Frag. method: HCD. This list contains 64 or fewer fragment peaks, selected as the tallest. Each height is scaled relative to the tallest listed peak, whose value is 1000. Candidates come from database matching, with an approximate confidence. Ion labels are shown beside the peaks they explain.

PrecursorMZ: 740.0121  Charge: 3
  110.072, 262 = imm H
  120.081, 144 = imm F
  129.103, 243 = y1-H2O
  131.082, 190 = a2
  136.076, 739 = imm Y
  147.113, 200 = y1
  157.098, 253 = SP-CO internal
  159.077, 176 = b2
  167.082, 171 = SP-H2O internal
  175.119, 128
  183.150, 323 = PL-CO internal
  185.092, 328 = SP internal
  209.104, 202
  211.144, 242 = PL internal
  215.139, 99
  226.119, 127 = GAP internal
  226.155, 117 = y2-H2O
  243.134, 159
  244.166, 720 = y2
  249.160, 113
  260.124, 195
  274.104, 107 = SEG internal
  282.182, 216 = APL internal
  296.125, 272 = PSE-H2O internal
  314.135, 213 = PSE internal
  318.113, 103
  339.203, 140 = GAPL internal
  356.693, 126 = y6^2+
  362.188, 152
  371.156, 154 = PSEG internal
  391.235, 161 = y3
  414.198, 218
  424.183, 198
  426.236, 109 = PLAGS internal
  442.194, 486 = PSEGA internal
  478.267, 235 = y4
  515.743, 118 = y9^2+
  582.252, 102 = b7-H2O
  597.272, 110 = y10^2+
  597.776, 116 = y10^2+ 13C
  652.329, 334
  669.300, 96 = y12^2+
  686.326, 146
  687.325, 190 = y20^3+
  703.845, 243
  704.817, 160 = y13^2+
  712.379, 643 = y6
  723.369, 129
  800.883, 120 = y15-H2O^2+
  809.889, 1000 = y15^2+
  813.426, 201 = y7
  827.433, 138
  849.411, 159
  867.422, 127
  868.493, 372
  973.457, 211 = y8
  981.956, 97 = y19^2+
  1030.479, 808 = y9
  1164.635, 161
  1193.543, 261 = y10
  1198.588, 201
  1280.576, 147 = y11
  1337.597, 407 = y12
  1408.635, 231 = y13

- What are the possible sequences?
  ASPSEGAPLAGSYGC(cam)TPHSFPK
Est. probability: 0.99
Other possibilities: n/a